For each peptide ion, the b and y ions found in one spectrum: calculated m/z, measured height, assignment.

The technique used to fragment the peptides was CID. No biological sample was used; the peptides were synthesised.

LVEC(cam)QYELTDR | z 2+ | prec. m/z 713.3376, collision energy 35
[
213.160:11.0 [b2]
290.146:23.0 [y2]
342.202:14.0 [b3]
391.194:64.0 [y3]
462.725:3.0 [y7^2]
502.233:9.0 [b4]
504.278:82.0 [y4]
542.740:13.0 [y8^2]
607.261:100.0 [y9^2]
630.292:23.0 [b5]
633.320:68.0 [y5]
656.796:19.0 [y10^2]
793.355:20.0 [b6]
796.384:83.0 [y6]
922.398:27.0 [b7]
924.442:45.0 [y7]
1035.482:27.0 [b8]
1084.473:82.0 [y8]
1136.529:9.0 [b9]
1213.515:92.0 [y9]
1251.556:7.0 [b10]
1312.584:1.0 [y10]
]

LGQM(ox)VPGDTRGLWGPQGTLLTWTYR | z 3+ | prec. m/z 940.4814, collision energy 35
[
439.230:1.0 [y3]
446.207:2.0 [b4]
527.290:1.0 [y8^2]
545.275:7.0 [b5]
625.309:2.0 [y4]
668.356:4.0 [y11^2]
696.867:2.0 [y12^2]
714.359:3.0 [b13^2]
726.357:3.0 [y5]
742.869:2.0 [b14^2]
789.907:4.0 [y13^2]
791.396:2.0 [b15^2]
814.376:2.0 [b8]
839.441:5.0 [y6]
846.449:1.0 [y14^2]
855.425:2.0 [b16^2]
874.960:2.0 [y15^2]
883.936:4.0 [b17^2]
952.525:2.0 [y7]
991.002:2.0 [b19^2]
1003.534:14.0 [y17^2]
1047.544:3.0 [b20^2]
1053.573:2.0 [y8]
1089.558:3.0 [y19^2]
1110.594:3.0 [y9]
1138.085:100.0 [y20^2]
1187.619:10.0 [y21^2]
1241.631:3.0 [b12]
1261.136:8.0 [y22^2]
1335.706:2.0 [y11]
1392.727:3.0 [y12]
1427.710:2.0 [b13]
1484.731:1.0 [b14]
]

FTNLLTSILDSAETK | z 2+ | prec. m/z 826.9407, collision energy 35
[
248.160:3.7 [y2]
249.123:3.7 [b2]
363.166:6.2 [b3]
377.203:16.1 [y3]
382.195:2.5 [y7^2]
438.737:3.7 [y8^2]
448.240:22.2 [y4]
476.250:16.1 [b4]
482.253:7.4 [y9^2]
532.777:7.4 [y10^2]
535.272:21.0 [y5]
589.334:33.3 [b5]
645.861:4.9 [y12^2]
650.299:58.0 [y6]
690.382:17.3 [b6]
753.406:12.3 [y14^2]
763.383:64.2 [y7]
777.414:13.6 [b7]
876.467:24.7 [y8]
890.498:11.1 [b8]
963.499:48.1 [y9]
1003.582:21.0 [b9]
1064.547:100.0 [y10]
1118.609:12.3 [b10]
1177.631:38.3 [y11]
1205.641:13.6 [b11]
1276.678:21.0 [b12]
1290.715:4.9 [y12]
1404.758:2.5 [y13]
1405.721:13.6 [b13]
1506.769:4.9 [b14]
]

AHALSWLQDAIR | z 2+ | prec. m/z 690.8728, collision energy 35
[
209.103:28.1 [b2]
280.140:42.1 [b3]
288.203:5.3 [y2]
359.240:15.8 [y3]
393.224:22.8 [b4]
474.267:17.5 [y4]
480.257:19.3 [b5]
511.756:1.8 [b9^2]
586.825:3.5 [y10^2]
602.326:36.8 [y5]
603.817:8.8 [b11^2]
655.354:29.8 [y11^2]
666.336:21.1 [b6]
715.410:38.6 [y6]
779.420:26.3 [b7]
901.489:56.2 [y7]
907.478:17.5 [b8]
988.521:98.2 [y8]
1022.505:15.8 [b9]
1093.542:8.8 [b10]
1101.605:57.9 [y9]
1172.642:100.0 [y10]
1206.627:12.3 [b11]
]

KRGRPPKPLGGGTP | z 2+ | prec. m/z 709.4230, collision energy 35
[
285.203:9.6 [b2]
331.161:2.7 [y4]
342.225:2.7 [b3]
388.183:1.4 [y5]
410.767:5.5 [b7^2]
459.293:2.7 [b8^2]
460.764:2.7 [y10^2]
498.326:35.6 [b4]
501.267:6.8 [y6]
515.835:5.5 [b9^2]
538.814:9.6 [y11^2]
544.346:15.1 [b10^2]
567.325:5.5 [y12^2]
572.857:5.5 [b11^2]
595.379:2.7 [b5]
598.320:20.5 [y7]
601.367:13.7 [b12^2]
645.375:56.2 [y13^2]
651.891:100.0 [b13^2]
692.431:97.3 [b6]
726.414:8.2 [y8]
820.526:19.2 [b7]
823.467:5.5 [y9]
920.520:63.0 [y10]
1076.621:4.1 [y11]
1133.643:45.2 [y12]
1201.728:1.4 [b12]
1289.744:9.6 [y13]
]

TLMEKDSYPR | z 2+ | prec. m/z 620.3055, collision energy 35
[
215.139:16.7 [b2]
272.172:16.7 [y2]
435.235:5.6 [y3]
475.222:11.1 [b4]
513.240:100.0 [y8^2]
522.267:77.8 [y4]
533.250:5.6 [b9^2]
569.782:27.8 [y9^2]
603.317:16.7 [b5]
637.294:55.6 [y5]
718.344:44.4 [b6]
765.389:44.4 [y6]
805.376:5.6 [b7]
894.432:44.4 [y7]
968.439:11.1 [b8]
1025.472:44.4 [y8]
1065.492:5.6 [b9]
]

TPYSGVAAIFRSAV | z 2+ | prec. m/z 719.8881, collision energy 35
[
276.155:1.0 [y3]
362.171:10.0 [b3]
417.745:1.0 [y8^2]
432.257:19.0 [y4]
449.203:8.0 [b4]
506.225:5.0 [b5]
579.325:64.0 [y5]
582.314:29.0 [b11^2]
605.293:23.0 [b6]
620.838:4.0 [y12^2]
625.830:27.0 [b12^2]
661.349:69.0 [b13^2]
669.364:18.0 [y13^2]
676.330:14.0 [b7]
692.409:47.0 [y6]
747.367:12.0 [b8]
763.446:64.0 [y7]
834.483:100.0 [y8]
860.451:25.0 [b9]
933.552:18.0 [y9]
990.573:42.0 [y10]
1007.520:7.0 [b10]
1077.605:39.0 [y11]
1163.621:9.0 [b11]
1240.668:15.0 [y12]
1250.653:2.0 [b12]
1321.690:1.0 [b13]
]

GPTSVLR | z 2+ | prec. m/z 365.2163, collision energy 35
[
155.081:44.4 [b2]
175.119:22.2 [y1]
256.129:44.4 [b3]
288.203:77.8 [y2]
336.706:22.2 [y6^2]
343.161:22.2 [b4]
387.271:44.4 [y3]
442.230:22.2 [b5]
474.303:100.0 [y4]
575.351:100.0 [y5]
]

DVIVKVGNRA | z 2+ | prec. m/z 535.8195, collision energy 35
[
215.103:29.0 [b2]
246.156:10.5 [y2]
322.696:21.1 [y6^2]
327.713:3.9 [b6^2]
328.187:65.8 [b3]
356.224:1.3 [b7^2]
360.199:7.9 [y3]
372.230:25.0 [y7^2]
413.245:6.6 [b8^2]
417.220:93.4 [y4]
427.255:31.6 [b4]
428.772:71.0 [y8^2]
478.306:48.7 [y9^2]
491.296:32.9 [b9^2]
516.289:93.4 [y5]
555.350:6.6 [b5]
644.384:100.0 [y6]
654.419:32.9 [b6]
711.440:6.6 [b7]
743.452:64.5 [y7]
825.483:2.6 [b8]
856.536:13.2 [y8]
]

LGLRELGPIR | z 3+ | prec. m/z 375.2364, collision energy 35
[
171.113:4.0 [b2]
193.132:6.0 [y3^2]
221.642:4.0 [y4^2]
285.174:1.0 [b5^2]
288.203:3.0 [y2]
341.716:6.0 [b6^2]
385.256:12.0 [y3]
420.756:4.0 [y7^2]
442.277:17.0 [y4]
477.298:39.0 [y8^2]
505.809:100.0 [y9^2]
569.341:4.0 [b5]
682.425:2.0 [b6]
739.446:2.0 [b7]
]